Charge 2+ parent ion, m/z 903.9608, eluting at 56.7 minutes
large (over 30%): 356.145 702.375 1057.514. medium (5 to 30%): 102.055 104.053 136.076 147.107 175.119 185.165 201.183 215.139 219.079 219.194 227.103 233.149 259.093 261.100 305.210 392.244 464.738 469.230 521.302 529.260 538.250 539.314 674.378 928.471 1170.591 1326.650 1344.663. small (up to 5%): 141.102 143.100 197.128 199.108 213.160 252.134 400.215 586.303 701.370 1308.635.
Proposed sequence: [+304.2054]-SFYPEEISSMVLT (99%)
Modified residues: an iTRAQ 8-plex tag on the N-terminus | Monoisotopic mass: 1805.9064 Da | Backbone bonds with an ion: 8 of 12 | Measured neutral mass: 1805.907 Da | Peptide ends: one end was not made by the enzyme | Order not shown by the fragments: P4-E5, M10-V11, L12-T13
Annotated peaks: 102.055 (y1-H2O) | 104.053 (immonium M) | 136.076 (immonium Y) | 185.165 (int. VL-CO) | 199.108 (int. PE-CO) | 213.160 (int. VL) | 215.139 (y2-H2O) | 219.079 (int. SM) | 227.103 (int. PE) | 233.149 (y2) | 259.093 (int. EE) | 305.210 (whole tag) | 356.145 (int. PEE) | 392.244 (b1) | 469.230 (int. PEEI) | 521.302 (b2-H2O) | 539.314 (b2) | 674.378 (a3) | 702.375 (b3) | 928.471 (b5) | 1057.514 (b6) | 1170.591 (b7) | 1326.650 (b9-H2O) | 1344.663 (b9)

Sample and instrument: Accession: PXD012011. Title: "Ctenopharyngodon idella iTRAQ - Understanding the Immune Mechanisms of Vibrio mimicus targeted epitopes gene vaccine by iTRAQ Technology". Sample: Ctenopharyngodon idella. Enzymatic digestion was performed using trypsin. Instrument = Q Exactive.